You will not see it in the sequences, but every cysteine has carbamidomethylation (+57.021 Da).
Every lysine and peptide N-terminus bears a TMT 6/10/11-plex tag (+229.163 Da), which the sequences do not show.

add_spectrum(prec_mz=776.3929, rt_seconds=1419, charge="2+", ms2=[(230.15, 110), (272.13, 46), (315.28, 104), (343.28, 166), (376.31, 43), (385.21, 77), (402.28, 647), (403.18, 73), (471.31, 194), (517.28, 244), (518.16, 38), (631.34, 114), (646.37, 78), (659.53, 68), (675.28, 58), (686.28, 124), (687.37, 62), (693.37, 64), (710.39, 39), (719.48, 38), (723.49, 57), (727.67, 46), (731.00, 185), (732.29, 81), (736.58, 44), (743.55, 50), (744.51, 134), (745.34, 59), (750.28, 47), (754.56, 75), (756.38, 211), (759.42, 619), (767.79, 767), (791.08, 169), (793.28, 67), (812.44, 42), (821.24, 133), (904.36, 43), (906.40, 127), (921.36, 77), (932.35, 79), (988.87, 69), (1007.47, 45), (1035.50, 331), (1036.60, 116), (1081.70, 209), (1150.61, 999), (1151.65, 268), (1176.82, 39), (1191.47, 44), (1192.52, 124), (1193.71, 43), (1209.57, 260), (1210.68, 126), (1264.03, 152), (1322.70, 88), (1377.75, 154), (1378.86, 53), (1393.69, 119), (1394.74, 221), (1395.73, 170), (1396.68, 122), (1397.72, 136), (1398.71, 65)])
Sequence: IQCQFEDLNR (confidence 99%)
Formula: C63[13C]4H107N18[15N]O21S
Monoisotopic mass: 1550.7714 Da
Mass error: -0.1 ppm
Matched intensity: 66%
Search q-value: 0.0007
Peak annotations: 1150.61 [b7] | 767.79 [parent-H2O^2] | 402.28 [y3] | 759.42 [b4] | 1035.50 [b6] | 1151.65 [b7 isotope] | 1209.57 [y9] | 517.28 [y4] | 1081.70 [y8] | 471.31 [b2] | 343.28 [b1] | 1377.75 [b9] | 906.40 [b5] | 1210.68 [y9 isotope] | 1192.52 [y9-NH3] | 1036.60 [b6 isotope] | 631.34 [b3] | 315.28 [a1] | 646.37 [y5] | 921.36 [y7] | 385.21 [y3-NH3] | 403.18 [y3 isotope] | 793.28 [y6] | 1378.86 [b9 isotope] | 272.13 [y2-NH3] | 1007.47 [a6] | 1191.47 [y9-H2O] | 904.36 [y7-NH3] | 1193.71 [y9-NH3 isotope] | 518.16 [y4 isotope]

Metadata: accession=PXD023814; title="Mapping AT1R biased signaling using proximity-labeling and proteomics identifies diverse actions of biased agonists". Organism(s): Homo sapiens. Recorded for this sample: material: cells (streptavidin-enriched proximity-labeled proteins); genotype: doxycycline-inducible AT1R-APEX overexpression; extract: biotin-streptavidin enrichment; method: TMT multiplexed labeling, Orbitrap. Enzymatic digestion was performed using trypsin. Tandem mass spectra were obtained by CID. The fragment scans are low resolution (about ±0.5 m/z).